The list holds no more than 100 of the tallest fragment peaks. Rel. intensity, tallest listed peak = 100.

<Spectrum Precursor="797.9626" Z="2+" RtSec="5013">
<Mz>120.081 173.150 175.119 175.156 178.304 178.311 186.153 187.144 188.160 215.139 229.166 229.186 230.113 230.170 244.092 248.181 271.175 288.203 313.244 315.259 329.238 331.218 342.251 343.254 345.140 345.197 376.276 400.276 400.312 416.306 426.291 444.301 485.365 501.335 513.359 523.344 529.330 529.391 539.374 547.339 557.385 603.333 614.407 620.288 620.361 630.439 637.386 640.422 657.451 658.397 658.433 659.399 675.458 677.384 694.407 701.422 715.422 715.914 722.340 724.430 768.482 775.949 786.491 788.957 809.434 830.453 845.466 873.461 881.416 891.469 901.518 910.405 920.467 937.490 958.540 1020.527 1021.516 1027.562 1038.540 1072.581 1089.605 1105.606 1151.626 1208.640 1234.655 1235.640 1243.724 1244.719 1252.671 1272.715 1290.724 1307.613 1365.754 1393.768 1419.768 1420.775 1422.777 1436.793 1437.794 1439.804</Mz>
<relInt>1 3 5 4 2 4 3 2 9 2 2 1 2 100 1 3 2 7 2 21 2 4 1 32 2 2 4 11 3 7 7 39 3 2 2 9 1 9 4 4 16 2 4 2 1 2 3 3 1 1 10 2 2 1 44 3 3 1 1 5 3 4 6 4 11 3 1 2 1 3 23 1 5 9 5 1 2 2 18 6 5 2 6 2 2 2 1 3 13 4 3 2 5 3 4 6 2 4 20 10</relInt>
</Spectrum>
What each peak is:
- 523.344: y2 +K(tmt)F
- 637.386: y3 +N
- 694.407: y4 +G
- 809.434: y5 +D
- 937.490: y6 +Q
- 1038.540: y7 +T
- 1151.626: y8 +I
- 1252.671: y9 +T
- 343.254: b1 +(tmt)-L
- 444.301: b2 +T
- 557.385: b3 +I
- 658.433: b4 +T
- 786.491: b5 +Q
- 901.518: b6 +D
- 958.540: b7 +G
- 1072.581: b8 +N
- 715.422: b9++ +K(tmt)
- 620.361: y3-NH3
- 677.384: y4-NH3
- 920.467: y6-NH3
- 1020.527: y7-H2O
- 1021.516: y7-NH3
- 1234.655: y9-H2O
- 1235.640: y9-NH3
- 426.291: b2-H2O
- 539.374: b3-H2O
- 640.422: b4-H2O
- 768.482: b5-H2O
- 315.259: a1
- 416.306: a2
- 529.391: a3
- 630.439: a4
- 788.957: p-H2O++
- 187.144: int(TI-CO)
- 215.139: int(TI)
- 230.113: int(TQ)
- 244.092: int(QD)
- 345.140: int(TQD)
- 529.330: int(GNK(tmt))
- 120.081: imm. F
- 230.170: tag ion
Top candidate: (tmt)-LTITQDGNK(tmt)F - firm, 99%
Chemical formula: C66[13C]8H121N15[15N]2O21 | Precursor error: -1.6 ppm | Cleavages seen: 9 of 9 | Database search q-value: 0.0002 | From protein: Fatty acid-binding protein, intestinal (Fabp2, P55050) | Position in protein: 39-48 | Organism: Mus musculus | Specificity: one end was not made by the enzyme

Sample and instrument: Source organism: Mus musculus. The sample: material: jejunal tissue. The peptides come from proteins digested with trypsin. Fragmentation by HCD; spectra measured on Orbitrap Fusion Lumos.